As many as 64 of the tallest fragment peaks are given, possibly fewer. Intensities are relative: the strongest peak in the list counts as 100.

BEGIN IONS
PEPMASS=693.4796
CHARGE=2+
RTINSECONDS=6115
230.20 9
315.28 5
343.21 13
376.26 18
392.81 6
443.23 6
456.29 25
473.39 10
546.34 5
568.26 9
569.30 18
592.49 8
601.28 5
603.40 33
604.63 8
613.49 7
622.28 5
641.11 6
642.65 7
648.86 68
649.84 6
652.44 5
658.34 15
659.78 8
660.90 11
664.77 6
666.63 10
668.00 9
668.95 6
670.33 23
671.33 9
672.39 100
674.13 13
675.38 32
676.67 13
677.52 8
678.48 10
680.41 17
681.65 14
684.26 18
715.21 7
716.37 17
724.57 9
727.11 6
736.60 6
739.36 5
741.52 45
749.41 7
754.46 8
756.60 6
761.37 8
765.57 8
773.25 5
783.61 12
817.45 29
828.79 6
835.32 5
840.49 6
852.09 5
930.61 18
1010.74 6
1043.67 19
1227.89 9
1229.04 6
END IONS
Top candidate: [TMT6plex]-LIITLGK[Acetyl]K[TMT6plex] - near certain
PTMs: a TMT 6/10/11-plex tag on the N-terminus, acetylation on K7 and a TMT 6/10/11-plex tag on K8
Precursor mass error: +1.7 ppm
Explained intensity: 34%
Bonds covered: 7 of 7
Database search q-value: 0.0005
Species: Homo sapiens
Measured neutral mass: 1384.945 Da
Marked peaks:
315.28,a1
343.21,b1
376.26,y1
456.29,b2
546.34,y2
569.30,b3
603.40,y3
652.44,b4-H2O
670.33,b4
671.33,b4 iso1
684.26,precursor-H2O++
716.37,y4
765.57,b5-H2O
783.61,b5
817.45,y5
840.49,b6
930.61,y6
1010.74,b7
1043.67,y7

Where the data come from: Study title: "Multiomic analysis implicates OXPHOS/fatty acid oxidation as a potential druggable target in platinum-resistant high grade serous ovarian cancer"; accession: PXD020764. Sampled organism(s): Homo sapiens. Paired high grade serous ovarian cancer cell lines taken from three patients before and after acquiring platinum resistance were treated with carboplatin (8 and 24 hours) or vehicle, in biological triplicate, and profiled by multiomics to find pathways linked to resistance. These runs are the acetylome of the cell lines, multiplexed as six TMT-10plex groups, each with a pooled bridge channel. Cell lysates digested, acetyl-lysine peptides enriched with an antibody, TMT-10plex labelled with a pooled bridge channel, analysed by LC-MS/MS on an Orbitrap Fusion. Experimental condition: material: cells; health: high grade serous ovarian cancer; extract: acetyl-lysine peptide enrichment (acetylome); multiplexed conditions: cell line pairs (platinum-sensitive and resistant), carboplatin 8 h, 24 h or vehicle, plus bridge channel. Proteins were proteolysed with trypsin. Instrument: Orbitrap Fusion; fragmentation: CID. Fragment tolerance: 0.5 m/z.